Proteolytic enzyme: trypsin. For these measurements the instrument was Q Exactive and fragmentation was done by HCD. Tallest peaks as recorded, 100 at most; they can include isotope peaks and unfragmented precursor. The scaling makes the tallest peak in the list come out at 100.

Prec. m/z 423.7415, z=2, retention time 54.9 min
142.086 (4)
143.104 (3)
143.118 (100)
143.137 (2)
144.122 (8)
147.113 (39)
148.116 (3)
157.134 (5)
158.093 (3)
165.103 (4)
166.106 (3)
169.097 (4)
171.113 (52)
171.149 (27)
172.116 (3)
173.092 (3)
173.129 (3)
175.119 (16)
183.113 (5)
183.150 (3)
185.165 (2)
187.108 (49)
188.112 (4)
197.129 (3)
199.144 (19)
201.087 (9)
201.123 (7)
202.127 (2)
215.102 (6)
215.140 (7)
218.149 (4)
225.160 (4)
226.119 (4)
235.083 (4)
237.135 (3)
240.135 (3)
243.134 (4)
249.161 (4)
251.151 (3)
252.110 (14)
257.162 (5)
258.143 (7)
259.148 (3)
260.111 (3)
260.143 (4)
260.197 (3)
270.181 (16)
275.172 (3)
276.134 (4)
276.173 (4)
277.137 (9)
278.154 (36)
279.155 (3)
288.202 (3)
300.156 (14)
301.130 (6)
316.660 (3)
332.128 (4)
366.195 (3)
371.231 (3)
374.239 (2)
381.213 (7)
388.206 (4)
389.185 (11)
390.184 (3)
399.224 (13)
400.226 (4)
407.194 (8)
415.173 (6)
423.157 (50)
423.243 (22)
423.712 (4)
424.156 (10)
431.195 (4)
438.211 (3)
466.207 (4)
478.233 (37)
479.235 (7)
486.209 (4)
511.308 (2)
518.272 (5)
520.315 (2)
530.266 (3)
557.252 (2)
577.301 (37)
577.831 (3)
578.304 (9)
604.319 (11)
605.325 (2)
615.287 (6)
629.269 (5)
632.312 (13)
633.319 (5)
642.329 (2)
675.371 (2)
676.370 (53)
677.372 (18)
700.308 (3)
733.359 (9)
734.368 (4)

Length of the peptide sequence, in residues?
The peptide has 8 residues.

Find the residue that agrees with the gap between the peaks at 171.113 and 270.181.
The spacing of 99.068 matches valine (V), whose residue mass is 99.068.

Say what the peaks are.
y1 (147.11); y2 (278.15); y3 (407.19); y4 (478.23); y5 (577.30); y6 (676.37); b2 (171.11); b3 (270.18); y2-H2O (260.14); y3-H2O (389.19); a2 (143.12); internal-VV-CO (171.15); internal-AE-CO (173.09); internal-VV (199.14); internal-AE (201.09); internal-VAE (300.16); internal-AEM (332.13); internal-VVAE (399.22); internal-VAEM (431.20); a2 isotope (144.12); y1 isotope (148.12); b2 isotope (172.12); y2 isotope (279.16); internal-VVAE isotope (400.23); y4 isotope (479.24); y5 isotope (578.30); y6 isotope (677.37)

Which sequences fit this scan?
AVVVAEMK - very strong

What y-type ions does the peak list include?
y1, y2, y3, y4, y5 and y6.

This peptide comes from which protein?
Argininosuccinate lyase (Asl, P20673), residues 394 to 401.

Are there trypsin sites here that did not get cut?
None were missed.